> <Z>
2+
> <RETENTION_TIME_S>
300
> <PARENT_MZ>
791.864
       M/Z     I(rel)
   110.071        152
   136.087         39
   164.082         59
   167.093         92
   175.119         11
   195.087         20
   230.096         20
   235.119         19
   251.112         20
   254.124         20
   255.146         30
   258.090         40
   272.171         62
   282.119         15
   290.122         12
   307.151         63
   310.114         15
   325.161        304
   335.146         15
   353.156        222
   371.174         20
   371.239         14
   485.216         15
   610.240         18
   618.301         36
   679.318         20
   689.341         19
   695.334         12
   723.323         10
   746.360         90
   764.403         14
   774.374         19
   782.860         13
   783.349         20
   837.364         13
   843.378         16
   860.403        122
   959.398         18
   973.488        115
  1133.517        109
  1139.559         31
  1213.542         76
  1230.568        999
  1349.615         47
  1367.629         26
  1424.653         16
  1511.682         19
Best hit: ASGHPC[Carbamidomethyl]LNGASC[Carbamidomethyl]VPR
Est. probability: 99%
Modifications: carbamidomethylation on C6 and carbamidomethylation on C12 | Intensity explained: 89% | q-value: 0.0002 | Observed mass: 1581.713 Da
Peak annotations: 110.071 (H immonium), 167.093 (internal GH-CO), 175.119 (y1), 195.087 (internal GH), 230.096 (internal PC[Carbamidomethyl]-CO), 235.119 (internal HP), 255.146 (y2-NH3), 258.090 (internal PC[Carbamidomethyl]), 272.171 (y2), 282.119 (internal SGH), 325.161 (a4), 335.146 (b4-H2O), 353.156 (b4), 371.174 (internal PC[Carbamidomethyl]L), 371.239 (y3), 485.216 (internal PC[Carbamidomethyl]LN), 610.240 (b6), 618.301 (y5), 689.341 (y6), 723.323 (b7), 746.360 (y7), 782.860 (prec-H2O++), 783.349 (prec-NH3++), 837.364 (b8), 843.378 (y8-NH3), 860.403 (y8), 973.488 (y9), 1133.517 (y10), 1213.542 (y11-NH3), 1230.568 (y11), 1349.615 (y12-H2O), 1367.629 (y12), 1424.653 (y13), 1511.682 (y14)

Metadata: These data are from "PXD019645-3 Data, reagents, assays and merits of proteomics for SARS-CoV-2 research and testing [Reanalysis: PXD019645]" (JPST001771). Cell lysates digested, peptides fractionated into many fractions (possibly stable isotope labelled), analysed by LC-MS/MS on an Orbitrap Fusion Lumos; reanalysed with MaxQuant. The sample: material: cells. enzyme=trypsin. Instrument: Orbitrap Fusion Lumos.